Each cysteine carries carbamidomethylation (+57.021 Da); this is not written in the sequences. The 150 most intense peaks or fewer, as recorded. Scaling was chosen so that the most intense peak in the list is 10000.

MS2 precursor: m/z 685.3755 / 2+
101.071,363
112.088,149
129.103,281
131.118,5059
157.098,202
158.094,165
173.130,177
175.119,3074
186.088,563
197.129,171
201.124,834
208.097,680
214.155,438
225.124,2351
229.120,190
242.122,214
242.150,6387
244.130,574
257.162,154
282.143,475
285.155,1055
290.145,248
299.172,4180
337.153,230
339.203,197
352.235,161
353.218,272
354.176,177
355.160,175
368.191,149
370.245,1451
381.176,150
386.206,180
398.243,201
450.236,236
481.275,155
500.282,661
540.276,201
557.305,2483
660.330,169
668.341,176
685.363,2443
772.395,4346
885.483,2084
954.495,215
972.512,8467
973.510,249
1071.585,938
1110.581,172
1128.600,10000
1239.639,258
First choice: LQGVSLSQGPIDR
Estimated confidence: 99%
PTMs: none
Elemental formula: C58H100N18O20
Mass error: +0.2 ppm
Explained intensity: 83%
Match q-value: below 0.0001
Precursor neutral mass: 1368.736 Da
Order not shown by the fragments: L1-Q2, S7-Q8, P10-I11
What each peak is: 101.071: imm. Q, 112.088: imm. R-17, 129.103: int. GV-28, 157.098: int. GV, 158.094: y1-17, 173.130: int. SL-28, 175.119: y1, 186.088: int. QG, 201.124: int. SL, 214.155: a2, 225.124: b2-17, 229.120: int. ID, 242.150: b2, 244.130: int. GVS, 282.143: b3-17, 285.155: int. QGV, 290.145: y2, 299.172: b3, 370.245: a4, 386.206: y3-17, 398.243: b4, 500.282: y4, 540.276: y5-17, 557.305: y5, 668.341: y6-17, 772.395: y7, 885.483: y8, 954.495: y9-18, 972.512: y9, 973.510: y9 M+1, 1071.585: y10, 1110.581: y11-18, 1128.600: y11, 1239.639: y12-17

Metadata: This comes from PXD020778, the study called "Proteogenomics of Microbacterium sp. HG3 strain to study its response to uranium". The specimen is from Microbacterium sp. Conditions of this sample: strain: HG3. Cleavage enzyme: trypsin. The data come from Q Exactive HF.